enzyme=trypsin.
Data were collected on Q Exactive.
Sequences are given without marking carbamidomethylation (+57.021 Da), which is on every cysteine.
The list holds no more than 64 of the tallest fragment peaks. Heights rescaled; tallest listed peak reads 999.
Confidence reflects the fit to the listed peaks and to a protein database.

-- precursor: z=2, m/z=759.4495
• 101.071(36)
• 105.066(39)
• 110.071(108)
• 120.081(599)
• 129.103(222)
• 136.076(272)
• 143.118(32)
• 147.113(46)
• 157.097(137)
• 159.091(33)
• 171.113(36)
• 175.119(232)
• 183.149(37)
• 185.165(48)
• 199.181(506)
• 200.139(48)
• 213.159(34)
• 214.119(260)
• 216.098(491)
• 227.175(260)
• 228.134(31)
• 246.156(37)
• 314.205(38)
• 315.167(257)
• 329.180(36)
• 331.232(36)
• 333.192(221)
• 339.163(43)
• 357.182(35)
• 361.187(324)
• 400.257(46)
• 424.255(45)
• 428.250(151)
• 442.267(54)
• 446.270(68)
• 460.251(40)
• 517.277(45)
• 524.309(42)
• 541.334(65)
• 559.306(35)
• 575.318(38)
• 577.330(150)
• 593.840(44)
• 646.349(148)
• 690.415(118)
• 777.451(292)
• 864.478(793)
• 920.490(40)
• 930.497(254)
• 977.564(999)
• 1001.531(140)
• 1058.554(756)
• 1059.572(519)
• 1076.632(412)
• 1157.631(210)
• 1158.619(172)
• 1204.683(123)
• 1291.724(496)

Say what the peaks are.
  101.07 imm. Q
  175.12 y1
  185.17 internal VI-CO
  199.18 a2
  200.14 internal QV-CO
  213.16 internal VI
  216.10 internal SQ
  227.18 b2
  228.13 internal QV
  314.21 b3
  315.17 internal SQV
  329.18 internal ISQ
  424.26 b4-H2O
  428.25 internal ISQV
  442.27 b4
  524.31 b5-NH3
  541.33 b5
  577.33 y5
  593.84 y11-H2O 2+
  690.42 y6
  777.45 y7
  864.48 y8
  977.56 y9
  1076.63 y10
  1204.68 y11
  1291.72 y12

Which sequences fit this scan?
LISQVISSLTTSLR
Reliability: high

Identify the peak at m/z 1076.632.
The annotation at m/z 1076.632 is y10, which stands for the last 10 residues (VISSLTTSLR), charge 1+.

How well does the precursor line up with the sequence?
+1.3 ppm, based on a calculated m/z of 759.4485.

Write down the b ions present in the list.
b2, b3, b4 and b5.

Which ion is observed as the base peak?
m/z 977.564 is assigned as y9, that is, the last 9 residues (ISSLTTSLR), charge 1+.